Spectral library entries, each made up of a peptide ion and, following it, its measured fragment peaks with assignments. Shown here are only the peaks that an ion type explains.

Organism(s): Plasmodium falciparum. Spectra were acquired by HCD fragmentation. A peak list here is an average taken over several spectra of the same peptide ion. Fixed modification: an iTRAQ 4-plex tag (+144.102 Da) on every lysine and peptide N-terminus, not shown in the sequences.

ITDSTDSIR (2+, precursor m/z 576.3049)
mz[894.418]=100 = y8
mz[876.406]=5 = y8-H2O
mz[864.408]=11 = b7
mz[846.398]=7 = b7-H2O
mz[793.369]=18 = y7
mz[777.377]=21 = b6
mz[678.343]=56 = y6
mz[660.331]=3 = y6-H2O
mz[591.312]=5 = y5
mz[567.300]=15 = precursor-H2O++
mz[561.300]=6 = b4
mz[490.261]=4 = y4
mz[474.269]=25 = b3
mz[375.236]=61 = y3
mz[359.242]=4 = b2
mz[288.206]=3 = y2
mz[271.177]=4 = y2-NH3
mz[258.194]=16 = b1
mz[230.198]=15 = a1
mz[201.124]=5 = int. SI
mz[175.119]=36 = y1
mz[173.129]=6 = int. SI-CO
mz[158.093]=7 = y1-NH3
mz[145.108]=36 = whole tag
Assignment confidence: 99%